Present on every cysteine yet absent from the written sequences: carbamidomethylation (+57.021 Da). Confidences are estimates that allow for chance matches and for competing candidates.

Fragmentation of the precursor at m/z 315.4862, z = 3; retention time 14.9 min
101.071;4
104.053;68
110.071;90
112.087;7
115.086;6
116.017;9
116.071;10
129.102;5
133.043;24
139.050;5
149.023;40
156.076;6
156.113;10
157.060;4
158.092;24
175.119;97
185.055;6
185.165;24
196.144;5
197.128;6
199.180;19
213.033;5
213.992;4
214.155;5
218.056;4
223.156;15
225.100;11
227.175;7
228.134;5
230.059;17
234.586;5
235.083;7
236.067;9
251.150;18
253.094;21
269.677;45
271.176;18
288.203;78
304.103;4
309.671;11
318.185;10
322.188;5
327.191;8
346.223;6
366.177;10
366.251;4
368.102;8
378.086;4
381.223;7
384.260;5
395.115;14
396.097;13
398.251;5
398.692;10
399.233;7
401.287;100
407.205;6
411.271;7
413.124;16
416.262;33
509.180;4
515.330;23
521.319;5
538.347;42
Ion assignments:
y1 +R: 175.119
y2 +I: 288.203
y3 +L: 401.287
y4 +H: 538.347
y4²⁺: 269.677
y5²⁺ +D: 327.191
y6²⁺ +C: 407.205
y1-NH3: 158.092
y2-NH3: 271.176
y3-NH3: 384.260
y4-NH3: 521.319
y5-H2O²⁺: 318.185
y6-NH3²⁺: 398.692
int LI-CO: 199.180
int HL-CO: 223.156
int DH-CO: 225.100
int LI: 227.175
int HL: 251.150
int DH: 253.094
int DHL: 366.177
int CDH: 413.124
imm(M): 104.053
imm(H): 110.071
imm(R-NH3): 112.087
imm(C(cam)): 133.043
Hits:
1) MCDHLIR (prob. 99%)
Calculated mass: 943.4368 Da; Matched intensity: 68%; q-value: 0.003; Source protein: Lipopolysaccharide-responsive and beige-like anchor protein (Lrba, Q9ESE1); Protein's organism: Mus musculus; Precursor neutral mass: 943.437 Da

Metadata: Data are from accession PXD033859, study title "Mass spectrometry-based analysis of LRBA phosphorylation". The biological source of the sample is Mus musculus. Digestion enzyme: trypsin. Measured on Orbitrap Fusion Lumos.